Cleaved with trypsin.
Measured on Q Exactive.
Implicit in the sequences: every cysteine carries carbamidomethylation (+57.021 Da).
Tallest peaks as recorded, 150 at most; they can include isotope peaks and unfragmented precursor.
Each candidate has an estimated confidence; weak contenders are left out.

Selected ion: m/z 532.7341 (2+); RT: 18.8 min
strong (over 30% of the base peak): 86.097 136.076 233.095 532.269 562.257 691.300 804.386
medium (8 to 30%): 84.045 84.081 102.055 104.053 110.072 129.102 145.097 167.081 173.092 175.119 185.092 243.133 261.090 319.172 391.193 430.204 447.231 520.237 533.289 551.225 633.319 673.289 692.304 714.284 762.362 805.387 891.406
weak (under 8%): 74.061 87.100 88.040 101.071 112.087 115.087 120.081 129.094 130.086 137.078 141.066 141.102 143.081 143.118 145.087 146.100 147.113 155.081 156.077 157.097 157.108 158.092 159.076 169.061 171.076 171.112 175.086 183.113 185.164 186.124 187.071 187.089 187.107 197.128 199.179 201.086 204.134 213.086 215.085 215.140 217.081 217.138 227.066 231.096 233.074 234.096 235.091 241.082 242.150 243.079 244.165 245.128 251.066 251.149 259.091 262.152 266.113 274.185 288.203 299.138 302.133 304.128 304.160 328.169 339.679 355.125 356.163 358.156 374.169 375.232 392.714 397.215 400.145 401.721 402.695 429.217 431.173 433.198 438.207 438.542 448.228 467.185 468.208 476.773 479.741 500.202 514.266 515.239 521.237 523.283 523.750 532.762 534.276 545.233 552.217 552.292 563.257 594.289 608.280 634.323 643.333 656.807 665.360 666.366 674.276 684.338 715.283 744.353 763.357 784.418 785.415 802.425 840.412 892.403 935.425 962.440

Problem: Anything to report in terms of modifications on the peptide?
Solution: No, none.

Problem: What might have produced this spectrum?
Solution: EMIEDQGSR - 0.90

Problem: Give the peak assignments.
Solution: 84.045: imm. E-H2O, 86.097: imm. L/I, 87.100: imm. L/I isotope, 88.040: imm. D, 101.071: imm. Q, 102.055: a_1, 104.053: imm. M, 112.087: imm. R-NH3, 157.108: y_1-H2O, 158.092: y_1-NH3, 175.119: y_1, 215.140: int. IE-CO, 233.095: a_2, 234.096: a_2 isotope, 243.079: b_2-H2O, 243.133: int. IE, 261.090: b_2, 262.152: y_2, 319.172: y_3, 356.163: b_3-H2O, 402.695: y_7²⁺, 429.217: y_4-H2O, 430.204: y_4-NH3, 447.231: y_4, 545.233: y_5-NH3, 562.257: y_5, 563.257: y_5 isotope, 673.289: y_6-H2O, 674.276: y_6-NH3, 691.300: y_6, 692.304: y_6 isotope, 804.386: y_7, 805.387: y_7 isotope, 935.425: y_8

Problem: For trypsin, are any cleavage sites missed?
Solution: It has none.

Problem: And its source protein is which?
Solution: Citrate synthase (F7D13_01375, A0ABX6ECZ2, Methylocystis rosea), residues 398 to 406; number of other genes with the same peptide: 1.

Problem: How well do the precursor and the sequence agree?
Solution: Compared with the calculated m/z (532.7375), the error amounts to -6.4 ppm.

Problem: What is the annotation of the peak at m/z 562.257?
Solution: You are looking at y_5 at m/z 562.257, which corresponds to the last 5 residues (DQGSR), charge 1+.